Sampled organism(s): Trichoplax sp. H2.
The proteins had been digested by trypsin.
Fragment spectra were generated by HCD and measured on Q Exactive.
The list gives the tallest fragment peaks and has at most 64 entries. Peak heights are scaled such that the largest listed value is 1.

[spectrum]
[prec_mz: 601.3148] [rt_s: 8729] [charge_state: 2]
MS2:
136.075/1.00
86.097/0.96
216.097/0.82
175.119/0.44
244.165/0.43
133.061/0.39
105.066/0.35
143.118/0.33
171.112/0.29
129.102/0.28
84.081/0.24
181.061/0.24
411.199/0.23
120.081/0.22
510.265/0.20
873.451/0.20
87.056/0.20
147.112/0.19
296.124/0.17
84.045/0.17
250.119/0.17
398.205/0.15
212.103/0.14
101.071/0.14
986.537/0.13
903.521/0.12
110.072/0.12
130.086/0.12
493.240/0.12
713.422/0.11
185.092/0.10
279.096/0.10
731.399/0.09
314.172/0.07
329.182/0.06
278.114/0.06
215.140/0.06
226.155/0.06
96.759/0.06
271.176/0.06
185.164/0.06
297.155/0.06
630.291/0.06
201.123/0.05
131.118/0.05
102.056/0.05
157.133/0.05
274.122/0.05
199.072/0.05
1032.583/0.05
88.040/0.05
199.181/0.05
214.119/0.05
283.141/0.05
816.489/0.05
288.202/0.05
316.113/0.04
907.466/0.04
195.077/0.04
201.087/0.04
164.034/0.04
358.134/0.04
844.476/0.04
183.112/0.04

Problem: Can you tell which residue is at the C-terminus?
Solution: The residue is lysine (K).

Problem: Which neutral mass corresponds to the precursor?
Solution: From (m/z − 1.00728) × 2 we get 1200.615 Da.

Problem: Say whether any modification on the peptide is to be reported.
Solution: Yes, list carbamidomethylation on C4.

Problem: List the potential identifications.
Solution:
- SQIC[Carbamidomethyl]LGGEIPK - 99%

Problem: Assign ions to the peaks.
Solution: 84.045 = imm E-H2O, 84.081 = imm K-NH3, 86.097 = imm L/I, 101.071 = imm Q, 102.056 = imm E, 129.102 = y1-H2O, 130.086 = y1-NH3, 147.112 = y1, 199.072 = b2-NH3, 216.097 = b2, 226.155 = y2-H2O, 244.165 = y2, 329.182 = b3, 713.422 = y7, 873.451 = y8, 986.537 = y9

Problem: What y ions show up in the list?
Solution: y1, y2, y7, y8 and y9.

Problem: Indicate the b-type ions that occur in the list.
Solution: b2 and b3.

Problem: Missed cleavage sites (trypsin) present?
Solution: Zero.

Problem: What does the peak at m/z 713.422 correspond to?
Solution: The ion y7 gives the peak at m/z 713.422; it corresponds to the last 7 residues (LGGEIPK), charge 1+.